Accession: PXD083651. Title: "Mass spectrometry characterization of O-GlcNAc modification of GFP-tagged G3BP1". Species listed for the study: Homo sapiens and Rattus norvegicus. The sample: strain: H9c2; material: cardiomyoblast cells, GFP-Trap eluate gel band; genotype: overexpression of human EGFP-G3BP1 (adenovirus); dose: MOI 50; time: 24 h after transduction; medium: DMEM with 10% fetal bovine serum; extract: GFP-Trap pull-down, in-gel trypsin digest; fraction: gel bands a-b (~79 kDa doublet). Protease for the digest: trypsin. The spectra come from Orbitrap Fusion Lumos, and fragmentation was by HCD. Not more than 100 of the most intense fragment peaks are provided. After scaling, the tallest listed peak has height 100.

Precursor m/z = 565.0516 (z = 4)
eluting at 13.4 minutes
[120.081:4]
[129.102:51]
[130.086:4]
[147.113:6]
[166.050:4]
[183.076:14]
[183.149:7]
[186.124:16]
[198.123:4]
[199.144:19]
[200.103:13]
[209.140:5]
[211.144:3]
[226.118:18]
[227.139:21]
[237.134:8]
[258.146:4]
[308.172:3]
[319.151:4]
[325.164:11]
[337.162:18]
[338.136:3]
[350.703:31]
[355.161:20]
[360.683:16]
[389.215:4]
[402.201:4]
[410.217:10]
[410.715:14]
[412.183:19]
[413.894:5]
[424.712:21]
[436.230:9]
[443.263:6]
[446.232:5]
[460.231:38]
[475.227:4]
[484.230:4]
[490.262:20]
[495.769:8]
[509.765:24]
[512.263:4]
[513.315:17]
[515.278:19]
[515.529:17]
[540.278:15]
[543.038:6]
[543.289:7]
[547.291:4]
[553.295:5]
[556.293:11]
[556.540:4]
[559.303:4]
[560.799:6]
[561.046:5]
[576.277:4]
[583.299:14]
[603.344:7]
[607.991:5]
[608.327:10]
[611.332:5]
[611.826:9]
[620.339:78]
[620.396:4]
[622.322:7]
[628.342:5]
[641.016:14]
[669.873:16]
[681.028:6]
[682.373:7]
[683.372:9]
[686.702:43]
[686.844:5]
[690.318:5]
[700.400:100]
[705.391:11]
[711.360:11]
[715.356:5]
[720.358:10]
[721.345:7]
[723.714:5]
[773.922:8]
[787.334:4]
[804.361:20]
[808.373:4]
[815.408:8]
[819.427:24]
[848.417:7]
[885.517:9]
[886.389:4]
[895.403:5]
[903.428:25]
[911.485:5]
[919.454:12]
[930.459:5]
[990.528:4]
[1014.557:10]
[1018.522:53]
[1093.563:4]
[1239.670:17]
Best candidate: AQHVFQHAVPQEGKPITNQK [0.99]
PTMs: none
Calculated monoisotopic mass: 2256.1763 Da
Mass error: +0.4 ppm
Explained intensity: 74%
Bonds covered: 17 of 19
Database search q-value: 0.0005
Source protein: Bleomycin hydrolase (BLMH, Q13867)
Organism: Homo sapiens
Interpreted peaks: 147.113 [y1], 389.215 [y3], 490.262 [y4], 603.344 [y5], 700.400 [y6], 350.703 [y6^2], 885.517 [y8], 443.263 [y8^2], 1014.557 [y9], 1239.670 [y11], 620.339 [y11^2], 413.894 [y11^3], 669.873 [y12^2], 705.391 [y13^2], 773.922 [y14^2], 911.485 [y16^2], 607.991 [y16^3], 641.016 [y17^3], 686.702 [y18^3], 515.278 [y18^4], 547.291 [y19^4], 200.103 [b2], 337.162 [b3], 436.230 [b4], 583.299 [b5], 711.360 [b6], 848.417 [b7], 424.712 [b7^2], 919.454 [b8], 460.231 [b8^2], 1018.522 [b9], 509.765 [b9^2], 622.322 [b11^2], 686.844 [b12^2], 715.356 [b13^2], 129.102 [y1-18], 130.086 [y1-17], 258.146 [y2-17], 683.372 [y6-17], 611.332 [y11-18^2], 611.826 [y11-17^2], 183.076 [b2-17], 319.151 [b3-18], 990.528 [a9], 560.799 [precursor-17^4], 183.149 [PI-28 internal], 186.124 [GK internal], 198.123 [PQ-28 internal], 209.140 [HV-28 internal], 211.144 [PI internal], 226.118 [PQ internal], 237.134 [HV internal], 308.172 [HAV internal], 355.161 [PQE internal], 412.183 [PQEG internal], 484.230 [FQHA internal], 512.263 [QHVF internal], 540.278 [PQEGK internal], 120.081 [immonium F], 515.529 [y18^4 isotope], 561.046 [precursor-17^4 isotope], 608.327 [y16^3 isotope]